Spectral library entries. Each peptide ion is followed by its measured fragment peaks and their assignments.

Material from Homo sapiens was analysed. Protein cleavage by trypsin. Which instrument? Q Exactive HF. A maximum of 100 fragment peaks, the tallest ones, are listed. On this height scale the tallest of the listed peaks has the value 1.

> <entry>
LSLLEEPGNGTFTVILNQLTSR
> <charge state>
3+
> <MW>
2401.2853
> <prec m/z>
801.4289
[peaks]
pk 101.071 0.08 (imm(Q)); pk 102.055 0.13 (imm(E)); pk 120.081 1.00 (imm(F)); pk 129.102 0.26; pk 130.086 0.09;
pk 136.076 0.43; pk 143.118 0.09; pk 147.113 0.22; pk 155.081 0.06; pk 157.133 0.06;
pk 159.078 0.06; pk 159.092 0.12; pk 169.097 0.08; pk 169.133 0.10; pk 171.113 0.09;
pk 171.149 0.08; pk 173.092 0.07; pk 173.129 0.12 (a2); pk 175.119 0.39 (y1); pk 183.113 0.07 (b2-H2O);
pk 183.149 0.07; pk 185.093 0.08; pk 185.129 0.09; pk 185.164 0.09; pk 186.088 0.05;
pk 187.108 0.23; pk 197.129 0.10; pk 199.145 0.06; pk 199.181 0.11; pk 200.139 0.06;
pk 201.087 0.07; pk 201.123 0.25 (b2); pk 207.113 0.06; pk 211.144 0.07; pk 213.086 0.16;
pk 213.160 0.09; pk 215.102 0.30; pk 215.137 0.14; pk 227.103 0.07; pk 227.176 0.09;
pk 228.135 0.10; pk 229.118 0.13; pk 233.165 0.08; pk 242.150 0.09; pk 243.134 0.14;
pk 244.164 0.16; pk 249.123 0.06; pk 249.160 0.07; pk 260.196 0.05; pk 262.151 0.07 (y2);
pk 268.165 0.06; pk 286.140 0.08; pk 288.203 0.07; pk 296.195 0.15 (b3-H2O); pk 299.098 0.06;
pk 299.897 0.08; pk 302.133 0.14; pk 312.155 0.05; pk 314.171 0.26; pk 314.208 0.12 (b3);
pk 328.187 0.09; pk 329.186 0.06; pk 342.131 0.17; pk 363.201 0.09 (y3); pk 372.174 0.05 (internal LEE);
pk 413.241 0.12; pk 455.214 0.09; pk 476.281 0.09 (y4); pk 604.339 0.10 (y5); pk 628.316 0.05;
pk 658.280 0.17; pk 685.372 0.08 (b6); pk 718.386 0.37 (y6); pk 728.396 0.06; pk 729.354 0.06;
pk 757.467 0.12; pk 783.428 0.09; pk 792.389 0.09; pk 814.440 0.06 (y7-NH3); pk 831.468 0.35 (y7);
pk 845.450 0.05; pk 860.469 0.06; pk 888.444 0.05; pk 912.503 0.06; pk 913.499 0.09;
pk 944.553 0.30 (y8); pk 945.544 0.10; pk 970.514 0.06; pk 974.487 0.07; pk 1026.541 0.06;
pk 1034.510 0.10; pk 1043.612 0.06 (y9); pk 1048.543 0.08; pk 1075.517 0.12; pk 1083.593 0.06;
pk 1133.573 0.06; pk 1144.673 0.07 (y10); pk 1147.593 0.09; pk 1188.593 0.11; pk 1189.582 0.08
ID confidence: secure